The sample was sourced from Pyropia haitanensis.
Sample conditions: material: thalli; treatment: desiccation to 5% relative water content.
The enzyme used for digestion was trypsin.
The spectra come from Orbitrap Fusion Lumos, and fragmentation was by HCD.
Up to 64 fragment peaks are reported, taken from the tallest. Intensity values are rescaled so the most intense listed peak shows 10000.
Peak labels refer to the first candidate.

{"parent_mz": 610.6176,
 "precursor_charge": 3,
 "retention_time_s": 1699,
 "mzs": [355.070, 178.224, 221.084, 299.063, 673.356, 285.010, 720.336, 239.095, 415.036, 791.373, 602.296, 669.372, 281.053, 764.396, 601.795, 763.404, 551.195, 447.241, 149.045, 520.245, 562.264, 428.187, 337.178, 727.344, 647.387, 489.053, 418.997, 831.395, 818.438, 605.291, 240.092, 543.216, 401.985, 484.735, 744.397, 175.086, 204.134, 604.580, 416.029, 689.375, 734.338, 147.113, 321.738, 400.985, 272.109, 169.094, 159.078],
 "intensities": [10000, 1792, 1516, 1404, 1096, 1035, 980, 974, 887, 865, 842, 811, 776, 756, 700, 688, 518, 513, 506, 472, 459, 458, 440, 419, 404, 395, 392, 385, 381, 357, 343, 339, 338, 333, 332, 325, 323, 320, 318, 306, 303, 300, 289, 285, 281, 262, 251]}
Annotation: 447.241 y4, 562.264 y5 +D, 720.336 y7 +SA, 791.373 y8 +A, 727.344 y14++, 428.187 b7++, 520.245 b9++ +AI
Ranked matches:
1. M[Oxidation]KTPITEAIASADSQGR with a calcium ion in place of two protons (+37.947 Da) (unlocalised) | 40%